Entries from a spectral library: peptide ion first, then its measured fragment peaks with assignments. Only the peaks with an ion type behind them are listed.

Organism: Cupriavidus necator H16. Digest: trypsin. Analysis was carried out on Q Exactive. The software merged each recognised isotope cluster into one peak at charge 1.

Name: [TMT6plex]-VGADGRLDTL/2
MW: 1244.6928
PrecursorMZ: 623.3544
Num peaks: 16
112.088 4 immonium R-NH3
230.171 58 cleaved tag
233.150 5 y2
301.245 12 a1
329.240 11 b1
442.243 8 int(DGRL)
457.298 6 b3
572.325 24 b4
674.383 28 y6
768.421 13 b6-NH3
785.450 11 b6
917.467 11 y9
996.532 5 b8-NH3
1013.560 42 b8
1114.612 4 b9
1245.701 100 parent
Match probability: 99%

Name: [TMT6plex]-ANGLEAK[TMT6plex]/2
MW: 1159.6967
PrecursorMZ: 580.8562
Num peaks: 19
230.171 28 cleaved tag
273.214 6 a1
301.209 9 b1
376.277 9 y1
387.257 2 a2
415.252 4 b2
447.315 11 y2
472.274 3 b3
557.362 3 a4
571.852 2 parent-H2O++
576.357 4 y3
585.358 3 b4
686.404 1 a5
689.443 1 y4
714.398 8 b5
746.467 3 y5
785.436 4 b6
860.506 5 y6
1160.708 100 parent
Match probability: 99%

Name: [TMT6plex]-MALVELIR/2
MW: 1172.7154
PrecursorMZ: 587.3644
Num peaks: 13
102.056 7 immonium E
158.094 6 y1-NH3
175.120 38 y1
230.172 46 cleaved tag
361.212 7 b1
401.289 10 y3
432.250 12 b2
545.335 20 b3
644.403 14 b4
773.445 46 b5
813.521 10 y7
886.530 15 b6
1173.729 100 parent
Match probability: 99%

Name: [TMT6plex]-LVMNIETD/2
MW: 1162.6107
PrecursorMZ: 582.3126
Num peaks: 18
102.056 18 immonium E
104.054 10 immonium M
134.046 17 y1
217.083 12 y2-H2O
230.172 34 cleaved tag
235.094 30 y2
246.092 4 int(MN)
315.262 10 a1
343.256 30 b1
414.330 5 a2
442.325 44 b2
545.372 3 a3
573.366 39 b3
659.414 14 a4
687.409 100 b4
772.498 9 a5
800.492 18 b5
929.535 9 b6
Match probability: 99%